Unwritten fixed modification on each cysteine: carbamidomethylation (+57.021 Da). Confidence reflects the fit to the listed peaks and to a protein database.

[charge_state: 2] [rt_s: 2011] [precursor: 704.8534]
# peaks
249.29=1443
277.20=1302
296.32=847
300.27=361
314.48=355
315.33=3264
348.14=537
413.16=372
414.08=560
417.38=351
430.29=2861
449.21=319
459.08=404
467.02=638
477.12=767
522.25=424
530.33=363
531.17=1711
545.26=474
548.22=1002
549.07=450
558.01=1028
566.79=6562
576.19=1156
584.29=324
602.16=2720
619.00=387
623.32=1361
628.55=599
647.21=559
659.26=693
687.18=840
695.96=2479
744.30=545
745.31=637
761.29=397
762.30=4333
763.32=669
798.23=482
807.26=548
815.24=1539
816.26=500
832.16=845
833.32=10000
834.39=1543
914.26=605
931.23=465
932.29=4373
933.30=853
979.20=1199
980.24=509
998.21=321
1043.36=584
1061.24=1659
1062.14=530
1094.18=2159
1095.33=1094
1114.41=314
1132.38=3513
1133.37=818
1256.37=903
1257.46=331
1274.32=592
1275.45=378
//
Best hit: YLAEVACGDDR[Label:13C(6)]K[Label:13C(6)] 99%
Modified residues: a heavy SILAC label on R11 and a heavy SILAC label on K12
Molecular formula: C46[13C]12H93N17O21S
Monoisotopic mass: 1407.6855 Da
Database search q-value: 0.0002
Protein match: 14-3-3 protein theta (Ywhaq, P68254)
Protein positions: 128-139
Protein's organism: Mus musculus
Observed mass: 1407.692 Da
Order taken from the database: none
Peak annotations: 277.20 b2 | 315.33 y2 | 348.14 b3 | 413.16 y3-NH3 | 430.29 y3 | 449.21 a4 | 459.08 b4-H2O | 477.12 b4 | 531.17 y9^2 | 545.26 y4 | 548.22 a5 | 566.79 y10^2 | 576.19 b5 | 584.29 y5-H2O | 602.16 y5 | 623.32 y11^2 | 647.21 b6 | 695.96 p-H2O^2 | 744.30 y6-H2O | 745.31 y6-NH3 | 762.30 y6 | 763.32 y6 isotope | 807.26 b7 | 815.24 y7-H2O | 833.32 y7 | 834.39 y7 isotope | 914.26 y8-H2O | 932.29 y8 | 933.30 y8 isotope | 979.20 b9 | 980.24 b9 isotope | 1043.36 y9-H2O | 1061.24 y9 | 1062.14 y9 isotope | 1094.18 b10 | 1095.33 b10 isotope | 1114.41 y10-H2O | 1132.38 y10 | 1133.37 y10 isotope | 1256.37 b11 | 1257.46 b11 isotope

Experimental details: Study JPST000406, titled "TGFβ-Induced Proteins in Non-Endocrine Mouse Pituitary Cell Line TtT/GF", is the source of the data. The biological material was derived from Mus musculus. Recorded for this sample: strain: TtT/GF; material: cultured cells; silac mix: vehicle (light) and SB431542 TGFβ receptor I inhibitor (heavy); fraction: fraction 4. Cleavage enzyme: trypsin. Instrument | LTQ Orbitrap. Fragment tolerance: 0.5 m/z.